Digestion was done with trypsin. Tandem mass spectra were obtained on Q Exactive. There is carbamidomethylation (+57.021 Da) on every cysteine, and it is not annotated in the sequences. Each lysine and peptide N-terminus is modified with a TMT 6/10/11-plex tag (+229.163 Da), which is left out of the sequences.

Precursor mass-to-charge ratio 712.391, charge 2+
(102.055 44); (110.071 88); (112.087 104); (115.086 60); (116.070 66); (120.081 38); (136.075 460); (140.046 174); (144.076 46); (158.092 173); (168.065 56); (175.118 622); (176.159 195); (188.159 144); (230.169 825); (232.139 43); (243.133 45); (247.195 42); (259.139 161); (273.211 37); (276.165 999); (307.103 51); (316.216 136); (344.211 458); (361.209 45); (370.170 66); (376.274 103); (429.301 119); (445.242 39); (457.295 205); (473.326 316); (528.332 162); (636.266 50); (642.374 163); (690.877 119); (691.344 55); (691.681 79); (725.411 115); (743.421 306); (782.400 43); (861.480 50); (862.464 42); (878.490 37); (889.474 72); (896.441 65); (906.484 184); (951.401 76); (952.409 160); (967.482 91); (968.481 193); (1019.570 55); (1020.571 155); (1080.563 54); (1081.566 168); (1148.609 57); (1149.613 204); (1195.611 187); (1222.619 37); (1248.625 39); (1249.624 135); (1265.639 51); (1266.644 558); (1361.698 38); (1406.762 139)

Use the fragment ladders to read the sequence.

The neutral mass of the precursor (m/z 712.391, 2+) is 1422.767 Da.

y series read C-terminus first; origin at water plus a proton (19.018):
y1 175.118: +156.100 = R
y2 276.165: +101.047 = T
y 782.400: +506.235 = an unassigned stretch
y 896.441: +114.041 = N
y 967.482: +71.041 = A
y 1080.563: +113.081 = L/I
Gap from the last y ion to MH+: 343.21 = N with the terminal +229.16

b series, N-terminal end first, starting from the mass of a proton (1.007):
b1 344.211: +343.204 = N with the terminal +229.16
b2 457.295: +113.084 = L/I
b3 528.332: +71.037 = A
b4 642.374: +114.042 = N
b5 743.421: +101.047 = T
b6 906.484: +163.063 = Y
b7 1019.570: +113.086 = L/I
b8 1148.609: +129.039 = E
What remains between the final b ion and the whole peptide (MH+, less water)? 257.16 = a gap that fits R + T (order open)

The matching sequence is NLANTYIETR, which has a calculated mass of 1422.767 Da. The ladders do not distinguish L from I.

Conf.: confident
Explained peaks:
102.055 → imm E
112.087 → imm R-NH3
136.075 → imm Y
158.092 → y1-NH3+
175.118 → y1+
230.169 → tag ion
243.133 → int IE
259.139 → y2-NH3+
276.165 → y2+
316.216 → a1+
344.211 → b1+
429.301 → a2+
457.295 → b2+
528.332 → b3+
642.374 → b4+
725.411 → b5-H2O+
743.421 → b5+
782.400 → y6+
878.490 → a6+
896.441 → y7+
906.484 → b6+
967.482 → y8+
1019.570 → b7+
1080.563 → y9+
1148.609 → b8+